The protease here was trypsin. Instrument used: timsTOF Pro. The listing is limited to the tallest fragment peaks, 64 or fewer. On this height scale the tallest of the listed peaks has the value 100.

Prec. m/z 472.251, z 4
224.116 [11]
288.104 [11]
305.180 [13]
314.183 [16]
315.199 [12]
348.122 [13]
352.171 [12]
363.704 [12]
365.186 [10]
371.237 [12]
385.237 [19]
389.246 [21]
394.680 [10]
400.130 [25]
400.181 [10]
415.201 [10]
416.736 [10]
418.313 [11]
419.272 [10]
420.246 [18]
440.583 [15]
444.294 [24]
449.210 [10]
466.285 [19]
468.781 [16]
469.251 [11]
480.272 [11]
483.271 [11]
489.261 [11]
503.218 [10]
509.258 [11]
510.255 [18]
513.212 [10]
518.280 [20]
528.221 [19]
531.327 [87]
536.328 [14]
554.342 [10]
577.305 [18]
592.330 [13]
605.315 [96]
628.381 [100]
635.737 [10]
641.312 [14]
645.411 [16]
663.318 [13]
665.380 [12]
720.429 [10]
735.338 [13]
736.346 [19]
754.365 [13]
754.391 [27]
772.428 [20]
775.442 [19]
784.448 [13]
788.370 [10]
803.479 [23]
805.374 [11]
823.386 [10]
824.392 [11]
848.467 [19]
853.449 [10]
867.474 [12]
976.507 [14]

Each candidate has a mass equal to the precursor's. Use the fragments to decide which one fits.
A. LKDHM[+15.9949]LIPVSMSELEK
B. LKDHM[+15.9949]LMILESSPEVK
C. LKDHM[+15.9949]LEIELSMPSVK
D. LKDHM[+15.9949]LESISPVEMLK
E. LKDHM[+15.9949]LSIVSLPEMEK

A, i.e. LKDHM[+15.9949]LIPVSMSELEK.

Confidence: 99%
Fragment ions: internal-MSE at 348.12, y3 at 389.25, internal-DHM[+15.9949] at 400.13, internal-PVSM at 415.20, y9^2 at 510.26, internal-DHM[+15.9949]L at 513.21, y4 at 518.28, internal-KDHM[+15.9949] at 528.22, b5-CH4SO at 577.31, y5 at 605.32, b5 at 641.31, y6 at 736.35, b6 at 754.39, b7-CH4SO at 803.48, y7-H2O at 805.37, y7 at 823.39, y7 iso1 at 824.39, b7 at 867.47